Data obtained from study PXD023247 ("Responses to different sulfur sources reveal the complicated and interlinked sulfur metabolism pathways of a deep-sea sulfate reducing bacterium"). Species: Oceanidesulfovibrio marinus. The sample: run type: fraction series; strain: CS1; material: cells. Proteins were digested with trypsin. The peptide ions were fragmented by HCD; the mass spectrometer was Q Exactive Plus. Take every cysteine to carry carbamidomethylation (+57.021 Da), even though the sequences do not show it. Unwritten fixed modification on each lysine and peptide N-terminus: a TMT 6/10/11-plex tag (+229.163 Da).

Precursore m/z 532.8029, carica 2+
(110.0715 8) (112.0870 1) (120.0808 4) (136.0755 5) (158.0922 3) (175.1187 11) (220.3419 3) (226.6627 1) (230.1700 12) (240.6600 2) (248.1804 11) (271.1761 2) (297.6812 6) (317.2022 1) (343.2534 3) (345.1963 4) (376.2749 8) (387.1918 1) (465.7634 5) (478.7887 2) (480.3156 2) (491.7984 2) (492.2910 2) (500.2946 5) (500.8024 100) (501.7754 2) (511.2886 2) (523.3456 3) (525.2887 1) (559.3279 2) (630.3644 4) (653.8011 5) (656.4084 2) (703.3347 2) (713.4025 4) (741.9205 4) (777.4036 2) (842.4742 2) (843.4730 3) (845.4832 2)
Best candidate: DLTAM(ox)LR (prob. 0.90)
Elemental formula: C42[13C]4H82N11[15N]O14S
Theoretical neutral mass: 1063.5899 Da
Error: +1.3 ppm
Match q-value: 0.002
Protein: Sulfurtransferase (DQK91_03930, A0A6P1ZP91)
Residues: 125-131
Protein's organism: Oceanidesulfovibrio marinus
Measured neutral mass: 1063.591 Da
Order taken from the database: L2-T3
Interpreted peaks:
y(1) 175.1187
b(1) 345.1963
b(3) 559.3279
b(4) 630.3644
b(5) 777.4036
y(1)-NH3 158.0922
y(2)-NH3 271.1761
y(6)-CH4SO 656.4084
b(5)-CH4SO 713.4025
a(1) 317.2022
precursor-CH4SO++ 500.8024
imm R-NH3 112.0870
intact tag 230.1700